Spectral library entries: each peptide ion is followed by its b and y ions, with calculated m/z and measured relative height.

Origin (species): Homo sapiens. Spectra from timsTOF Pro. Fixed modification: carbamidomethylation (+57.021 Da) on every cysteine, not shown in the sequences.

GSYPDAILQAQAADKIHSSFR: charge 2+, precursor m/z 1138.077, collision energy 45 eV
496.251 83 y4
591.241 100 b6
633.310 43 y5
704.325 67 b7
746.394 78 y6
817.409 38 b8
874.489 91 y7
945.468 22 b9
989.516 17 y8
1131.591 88 y10
1330.686 55 y12

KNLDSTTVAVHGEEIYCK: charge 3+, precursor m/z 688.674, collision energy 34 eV
307.143 34 y2
356.229 24 b3
430.230 35 b8 2+
465.748 40 b9 2+
470.207 91 y3
471.256 7 b4
518.232 100 y8 2+
558.288 24 b5
567.766 27 y9 2+
583.291 53 y4
583.812 40 b11 2+
603.285 71 y10 2+
659.336 65 b6
676.844 43 b13 2+
703.343 73 y12 2+
712.333 7 y5
741.365 59 b14 2+
753.867 60 y13 2+
760.384 32 b7
797.383 49 y14 2+
797.907 32 b15 2+
841.376 7 y6
854.896 34 y15 2+
859.452 60 b8
879.439 30 b16 2+
898.398 44 y7
911.438 58 y16 2+
930.489 27 b9
959.454 29 b17 2+
968.459 38 y17 2+
1029.557 7 b10
1035.456 17 y8
1134.525 31 y9
1205.562 48 y10
1304.630 20 y11

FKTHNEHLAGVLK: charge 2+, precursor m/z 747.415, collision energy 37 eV
260.197 69 y2
276.171 48 b2
377.218 97 b3
416.287 68 y4
487.324 35 y5
514.277 49 b4
600.408 78 y6
628.320 57 b5
737.467 17 y7
757.363 65 b6
894.422 32 b7
980.552 100 y9
1007.506 82 b8
1078.543 42 b9
1117.611 17 y10
1234.633 17 b11

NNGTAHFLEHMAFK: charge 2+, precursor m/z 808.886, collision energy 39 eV
286.115 34 b3
294.181 51 y2
365.218 57 y3
496.259 77 y4
595.258 100 b6
633.318 67 y5
742.327 63 b7
762.360 13 y6
855.411 57 b8
875.444 65 y7
1022.513 25 y8
1121.512 39 b10
1230.609 31 y10

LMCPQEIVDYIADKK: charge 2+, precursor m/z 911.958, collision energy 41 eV
275.208 60 y2
405.162 100 b3
461.272 49 y4
574.356 56 y5
630.274 14 b5
737.419 59 y6
759.316 41 b6
852.446 49 y7
872.400 40 b7
951.515 39 y8
971.469 52 b8
1086.496 24 b9
1193.641 32 y10
1418.753 47 y12

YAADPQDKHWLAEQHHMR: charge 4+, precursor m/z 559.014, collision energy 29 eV
235.108 76 b2
306.159 100 y2
443.218 12 y3
511.253 42 y8 2+
518.225 43 b5
580.277 49 y4
604.293 29 y9 2+
672.823 50 y10 2+
708.336 62 y5
736.870 70 y11 2+
763.357 37 b13 2+
794.383 13 y12 2+
889.405 12 b8
908.416 63 y7
964.453 12 y15 2+
1021.500 56 y8

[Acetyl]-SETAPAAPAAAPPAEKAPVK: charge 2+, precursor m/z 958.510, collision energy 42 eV
246.181 6 y2
259.092 13 b2
343.234 18 y3
360.140 54 b3
414.271 12 y4
431.177 100 b4
528.230 14 b5
542.366 12 y5
599.267 44 b6
670.304 62 b7
671.409 11 y6
767.357 13 b8
838.394 2 b9
839.499 11 y8
909.431 16 b10
936.551 41 y9
980.468 12 b11
1007.588 33 y10
1078.625 9 y11
1149.663 5 y12
1246.715 30 y13
1317.753 4 y14
1388.790 10 y15
1485.842 9 y16

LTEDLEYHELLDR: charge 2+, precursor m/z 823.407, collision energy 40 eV
215.139 48 b2
290.146 42 y2
344.182 52 b3
403.230 57 y3
459.209 81 b4
516.314 58 y4
572.293 19 b5
645.357 97 y5
701.335 44 b6
782.416 100 y6
864.399 21 b7
945.479 45 y7
1001.457 10 b8
1074.521 50 y8
1130.500 10 b9
1187.605 9 y9
1243.584 9 b10
1302.632 12 y10
1431.675 26 y11
1471.695 8 b12

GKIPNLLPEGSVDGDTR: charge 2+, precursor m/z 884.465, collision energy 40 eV
186.124 65 b2
276.167 77 y2
299.208 44 b3
396.261 21 b4
448.215 50 y4
510.303 68 b5
563.242 15 y5
623.388 84 b6
662.310 29 y6
736.472 100 b7
749.342 26 y7
806.364 52 y8
935.406 7 y9
962.567 58 b9
1032.459 78 y10
1145.543 29 y11
1205.689 26 b12
1320.716 41 b13
1469.723 51 y14

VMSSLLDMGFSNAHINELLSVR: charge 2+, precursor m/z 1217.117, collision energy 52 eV
361.219 60 y3
474.303 60 y4
518.264 34 b5
587.388 100 y5
746.375 73 b7
943.557 75 y8
1151.653 25 y10
1168.538 12 b11